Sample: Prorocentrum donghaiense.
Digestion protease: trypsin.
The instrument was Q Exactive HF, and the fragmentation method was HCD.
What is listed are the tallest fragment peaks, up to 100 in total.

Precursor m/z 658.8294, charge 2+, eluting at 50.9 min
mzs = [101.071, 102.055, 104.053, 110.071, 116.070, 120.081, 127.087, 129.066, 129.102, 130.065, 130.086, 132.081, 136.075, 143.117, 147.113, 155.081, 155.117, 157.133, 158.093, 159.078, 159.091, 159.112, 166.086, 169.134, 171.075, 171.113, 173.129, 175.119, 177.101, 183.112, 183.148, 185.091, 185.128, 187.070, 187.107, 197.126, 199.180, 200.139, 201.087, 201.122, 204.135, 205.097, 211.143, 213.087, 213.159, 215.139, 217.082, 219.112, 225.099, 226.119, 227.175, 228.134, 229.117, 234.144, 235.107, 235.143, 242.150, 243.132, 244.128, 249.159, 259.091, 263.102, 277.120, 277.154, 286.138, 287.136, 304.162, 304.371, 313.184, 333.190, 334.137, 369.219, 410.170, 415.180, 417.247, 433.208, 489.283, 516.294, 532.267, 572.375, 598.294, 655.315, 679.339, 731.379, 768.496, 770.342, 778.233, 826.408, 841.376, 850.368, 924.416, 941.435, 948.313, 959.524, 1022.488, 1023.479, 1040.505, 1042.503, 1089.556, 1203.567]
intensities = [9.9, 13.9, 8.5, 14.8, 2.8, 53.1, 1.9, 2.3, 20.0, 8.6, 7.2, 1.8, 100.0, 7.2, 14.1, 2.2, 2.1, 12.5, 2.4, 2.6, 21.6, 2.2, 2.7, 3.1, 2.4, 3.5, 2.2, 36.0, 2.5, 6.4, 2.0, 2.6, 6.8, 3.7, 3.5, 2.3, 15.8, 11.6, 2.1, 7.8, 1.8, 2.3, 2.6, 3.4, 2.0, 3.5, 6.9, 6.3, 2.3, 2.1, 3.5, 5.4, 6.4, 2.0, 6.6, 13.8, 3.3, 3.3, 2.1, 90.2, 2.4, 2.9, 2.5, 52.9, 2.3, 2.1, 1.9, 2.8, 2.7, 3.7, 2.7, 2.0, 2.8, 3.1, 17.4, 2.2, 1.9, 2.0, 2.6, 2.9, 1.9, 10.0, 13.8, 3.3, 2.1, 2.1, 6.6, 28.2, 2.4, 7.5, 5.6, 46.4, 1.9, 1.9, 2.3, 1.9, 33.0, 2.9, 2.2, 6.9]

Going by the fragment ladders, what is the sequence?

A neutral mass of 1315.644 Da follows from the precursor at m/z 658.8294 with charge 2+.

From a start of water plus a proton (19.018), the y ions read from the C-terminal end:
y1 175.119: +156.101 = R
y2 304.162: +129.043 = E
y3 417.247: +113.085 = L/I
y4 532.267: +115.020 = D
y5 679.339: +147.072 = F
y6 826.408: +147.069 = F
y7 941.435: +115.027 = a gap consistent with D
y8 1040.505: +99.070 = V
y9 1203.567: +163.062 = Y
Gap from the last y ion to MH+: 113.08 = L/I

Sequence with mass gaps: LYV{115.027}FFDLER. I and L are not distinguished.

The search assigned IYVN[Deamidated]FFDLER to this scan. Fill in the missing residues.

N[Deamidated] weighs 115.027, for the gap of 115.027.
Whole peptide: calculated 1315.645 Da, measured 1315.644.

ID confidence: 99%
What each peak is: 136.075: immonium Y | 249.159: a2 | 120.081: immonium F | 277.154: b2 | 941.435: y7 | 175.119: y1 | 1040.505: y8 | 826.408: y6 | 417.247: y3 | 102.055: immonium E | 679.339: y5 | 201.122: DL-28 internal | 1203.567: y9 | 235.107: N[Deamidated]F-28 internal | 229.117: DL internal | 924.416: y7-17 | 215.139: LE-28 internal | 243.132: LE internal | 263.102: N[Deamidated]F internal | 410.170: N[Deamidated]FF internal | 532.267: y4 | 158.093: y1-17 | 1022.488: y8-18 | 287.136: y2-17 | 304.162: y2 | 1023.479: y8-17